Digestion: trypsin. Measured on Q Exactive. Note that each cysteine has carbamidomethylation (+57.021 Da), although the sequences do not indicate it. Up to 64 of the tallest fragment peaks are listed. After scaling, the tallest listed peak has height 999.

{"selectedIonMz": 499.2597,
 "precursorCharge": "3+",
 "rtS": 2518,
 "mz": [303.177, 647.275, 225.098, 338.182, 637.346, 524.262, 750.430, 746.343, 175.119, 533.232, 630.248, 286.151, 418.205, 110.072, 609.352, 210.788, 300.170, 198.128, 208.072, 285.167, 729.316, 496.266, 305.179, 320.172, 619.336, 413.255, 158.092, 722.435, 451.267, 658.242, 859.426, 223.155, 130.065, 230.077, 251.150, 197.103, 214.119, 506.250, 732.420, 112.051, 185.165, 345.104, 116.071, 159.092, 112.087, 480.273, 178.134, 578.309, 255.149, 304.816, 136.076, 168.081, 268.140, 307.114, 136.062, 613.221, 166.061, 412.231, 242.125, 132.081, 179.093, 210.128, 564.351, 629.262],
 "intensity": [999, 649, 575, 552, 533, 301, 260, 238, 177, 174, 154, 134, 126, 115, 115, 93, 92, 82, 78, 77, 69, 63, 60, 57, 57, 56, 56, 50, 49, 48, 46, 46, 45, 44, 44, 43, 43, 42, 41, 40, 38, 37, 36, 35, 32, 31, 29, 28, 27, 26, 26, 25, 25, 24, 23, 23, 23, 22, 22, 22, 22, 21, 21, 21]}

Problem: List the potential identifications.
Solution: SHIWLLVNDDQR
Certainty: firm

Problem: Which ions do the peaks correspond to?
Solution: 110.072 = immonium H; 112.087 = immonium R-NH3; 158.092 = y1-NH3+; 159.092 = immonium W; 175.119 = y1+; 197.103 = a2+; 214.119 = VN internal; 223.155 = HI-CO internal; 225.098 = b2+; 230.077 = ND internal; 251.150 = HI internal; 285.167 = y2-H2O+; 286.151 = y2-NH3+; 300.170 = IW internal; 303.177 = y2+; 320.172 = b3-H2O+; 338.182 = b3+; 345.104 = NDD internal; 413.255 = IWL internal; 418.205 = y3+; 496.266 = a4+; 506.250 = b4-H2O+; 524.262 = b4+; 533.232 = y4+; 609.352 = a5+; 619.336 = b5-H2O+; 629.262 = y5-H2O+; 630.248 = y5-NH3+; 637.346 = b5+; 647.275 = y5+; 722.435 = a6+; 729.316 = y6-NH3+; 732.420 = b6-H2O+; 746.343 = y6+; 750.430 = b6+; 859.426 = y7+

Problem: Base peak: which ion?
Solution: The peak at m/z 303.177 is y2+: the last 2 residues (QR), charge 1+.

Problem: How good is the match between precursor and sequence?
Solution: With a calculated m/z of 499.2599, the error comes to -0.4 ppm.

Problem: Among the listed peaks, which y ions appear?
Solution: y1, y2, y3, y4, y5, y6 and y7.

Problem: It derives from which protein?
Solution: Acetolactate synthase isozyme 1 small subunit (ilvN, P0ADG0), residues 50 to 61.